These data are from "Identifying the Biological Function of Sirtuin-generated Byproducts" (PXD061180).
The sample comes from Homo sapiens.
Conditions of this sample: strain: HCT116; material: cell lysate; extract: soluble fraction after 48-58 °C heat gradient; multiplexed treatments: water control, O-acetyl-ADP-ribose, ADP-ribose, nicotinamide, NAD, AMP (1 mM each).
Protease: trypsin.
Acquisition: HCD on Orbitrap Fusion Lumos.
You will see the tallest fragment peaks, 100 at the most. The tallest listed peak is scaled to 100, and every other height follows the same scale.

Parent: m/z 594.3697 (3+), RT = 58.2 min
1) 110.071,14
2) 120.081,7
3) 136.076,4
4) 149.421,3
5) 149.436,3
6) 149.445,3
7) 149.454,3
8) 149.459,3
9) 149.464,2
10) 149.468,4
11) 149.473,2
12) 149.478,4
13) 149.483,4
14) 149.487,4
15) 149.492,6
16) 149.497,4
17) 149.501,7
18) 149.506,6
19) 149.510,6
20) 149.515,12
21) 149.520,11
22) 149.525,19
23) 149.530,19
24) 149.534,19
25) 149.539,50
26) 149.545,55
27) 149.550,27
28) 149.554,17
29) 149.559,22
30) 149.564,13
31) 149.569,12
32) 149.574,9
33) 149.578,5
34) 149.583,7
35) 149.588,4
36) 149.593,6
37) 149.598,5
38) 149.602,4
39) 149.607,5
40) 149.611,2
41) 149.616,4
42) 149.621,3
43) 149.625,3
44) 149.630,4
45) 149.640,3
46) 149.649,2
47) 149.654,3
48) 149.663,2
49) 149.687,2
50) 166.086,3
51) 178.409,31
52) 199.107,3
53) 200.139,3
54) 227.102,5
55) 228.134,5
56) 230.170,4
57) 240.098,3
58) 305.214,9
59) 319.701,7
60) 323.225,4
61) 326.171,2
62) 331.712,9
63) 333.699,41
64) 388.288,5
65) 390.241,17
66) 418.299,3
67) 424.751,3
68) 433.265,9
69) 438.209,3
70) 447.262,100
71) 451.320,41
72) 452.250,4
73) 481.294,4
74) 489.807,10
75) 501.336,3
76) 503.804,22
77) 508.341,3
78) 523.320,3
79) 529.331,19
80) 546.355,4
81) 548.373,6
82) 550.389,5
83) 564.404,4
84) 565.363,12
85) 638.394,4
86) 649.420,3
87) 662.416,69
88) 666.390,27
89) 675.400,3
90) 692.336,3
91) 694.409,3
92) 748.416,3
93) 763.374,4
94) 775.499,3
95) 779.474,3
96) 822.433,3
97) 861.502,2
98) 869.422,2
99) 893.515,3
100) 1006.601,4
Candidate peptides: {"(tmtpro)-E(-h2o)LHINLIPNK(tmtpro)": 0.85}
Elemental formula: C70[13C]14H139N17[15N]4O20; Error: +0.9 ppm; Bond coverage: 8 of 9; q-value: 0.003; Measured neutral mass: 1780.087 Da
Identified fragments:
451.320: y1+
565.363: y2+
662.416: y3+
331.712: y3++
775.499: y4+
529.331: b2+
666.390: b3+
333.699: b3++
779.474: b4+
390.241: b4++
893.515: b5+
447.262: b5++
1006.601: b6+
503.804: b6++
501.336: a2+
638.394: a3+
110.071: imm. H
305.214: cleaved tag